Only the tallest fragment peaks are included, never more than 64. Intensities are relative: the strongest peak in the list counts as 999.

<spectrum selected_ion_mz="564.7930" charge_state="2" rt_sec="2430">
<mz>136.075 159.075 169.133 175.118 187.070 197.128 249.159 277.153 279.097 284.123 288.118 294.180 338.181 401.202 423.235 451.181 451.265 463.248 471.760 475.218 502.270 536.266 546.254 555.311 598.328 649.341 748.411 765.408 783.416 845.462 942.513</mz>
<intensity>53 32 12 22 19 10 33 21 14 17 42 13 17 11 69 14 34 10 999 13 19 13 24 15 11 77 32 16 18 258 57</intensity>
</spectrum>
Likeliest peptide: DAPPVFQAQR [99%]
Modified residues: none
Chemical formula: C50H77N15O15
Calculated mass: 1127.5724 Da
Explained intensity: 82%
Bonds covered: 6 of 9
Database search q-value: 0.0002
Precursor neutral mass: 1127.571 Da
Residues whose order the peaks leave open: D1-A2, Q7-Q9
Fragment assignments: 159.075 (a2), 169.133 (int PV-28), 175.118 (y1), 187.070 (b2), 197.128 (int PV), 284.123 (b3), 294.180 (int PPV), 423.235 (y7^2), 463.248 (y8-17^2), 471.760 (y8^2), 502.270 (y4), 649.341 (y5), 748.411 (y6), 845.462 (y7), 942.513 (y8)

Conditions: The study's record names Yarrowia lipolytica and Rhodotorula toruloides. Sample conditions: strain: IFO0880; material: cells; method: label-free data-dependent acquisition, Orbitrap Fusion Lumos. Digestion was done with trypsin. Dissociation method: HCD.